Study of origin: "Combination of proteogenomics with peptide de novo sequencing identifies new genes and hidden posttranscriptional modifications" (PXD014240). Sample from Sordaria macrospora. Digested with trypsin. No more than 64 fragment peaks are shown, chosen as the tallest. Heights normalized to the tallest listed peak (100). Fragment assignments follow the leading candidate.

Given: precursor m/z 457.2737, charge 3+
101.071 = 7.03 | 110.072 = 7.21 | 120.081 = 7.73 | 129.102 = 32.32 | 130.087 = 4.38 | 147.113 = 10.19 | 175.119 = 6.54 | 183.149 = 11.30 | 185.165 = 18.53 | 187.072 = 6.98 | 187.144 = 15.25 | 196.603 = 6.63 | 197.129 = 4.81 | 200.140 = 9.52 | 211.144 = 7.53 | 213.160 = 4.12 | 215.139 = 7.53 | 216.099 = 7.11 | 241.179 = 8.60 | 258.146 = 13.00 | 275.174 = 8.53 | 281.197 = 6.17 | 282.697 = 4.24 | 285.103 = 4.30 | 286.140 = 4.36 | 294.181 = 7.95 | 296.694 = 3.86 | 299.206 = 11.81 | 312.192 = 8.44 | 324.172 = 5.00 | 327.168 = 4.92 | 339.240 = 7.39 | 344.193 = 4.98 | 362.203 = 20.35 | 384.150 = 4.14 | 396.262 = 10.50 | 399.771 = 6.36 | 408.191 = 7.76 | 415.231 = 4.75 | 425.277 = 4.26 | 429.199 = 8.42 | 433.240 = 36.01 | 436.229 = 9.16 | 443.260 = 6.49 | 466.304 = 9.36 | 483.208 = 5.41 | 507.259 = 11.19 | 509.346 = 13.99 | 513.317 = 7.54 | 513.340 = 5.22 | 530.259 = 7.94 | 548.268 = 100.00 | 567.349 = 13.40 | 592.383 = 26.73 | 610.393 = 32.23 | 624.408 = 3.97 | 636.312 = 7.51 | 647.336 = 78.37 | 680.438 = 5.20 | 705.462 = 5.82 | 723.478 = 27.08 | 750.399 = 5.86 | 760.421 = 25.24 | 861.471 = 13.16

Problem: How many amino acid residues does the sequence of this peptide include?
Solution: The peptide has 13 residues.

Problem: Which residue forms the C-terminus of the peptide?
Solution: Lysine, i.e. K.

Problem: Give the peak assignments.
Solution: 101.071 is immonium Q | 129.102 is y1-H2O | 130.087 is y1-NH3 | 147.113 is y1 | 183.149 is internal PI-CO | 185.165 is internal LV-CO | 187.072 is internal DA | 187.144 is internal IT-CO | 197.129 is internal VP | 200.140 is b2 | 211.144 is internal PI | 213.160 is internal LV | 215.139 is internal IT | 216.099 is internal SQ | 258.146 is y2-NH3 | 275.174 is y2 | 281.197 is b3-H2O | 286.140 is internal VDA | 294.181 is internal PIT-H2O | 296.694 is b6-H2O^2+ | 299.206 is b3 | 312.192 is internal PIT | 324.172 is y6^2+ | 344.193 is y3-H2O | 362.203 is y3 | 396.262 is b4 | 415.231 is y4-H2O | 425.277 is internal PITL | 433.240 is y4 | 509.346 is b5 | 530.259 is y5-H2O | 548.268 is y5 | 592.383 is b6-H2O | 610.393 is b6 | 647.336 is y6 | 705.462 is b7-H2O | 723.478 is b7 | 760.421 is y7 | 861.471 is y8

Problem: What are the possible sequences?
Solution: AKVPITLVDASQK
Assignment confidence: 99%

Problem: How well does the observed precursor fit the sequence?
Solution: +1.2 ppm, based on a calculated m/z of 457.2732.

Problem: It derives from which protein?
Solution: 3-hydroxybutyryl-CoA dehydrogenase (SMACR_07053, A0A8S8ZZ37), residues 51 to 63.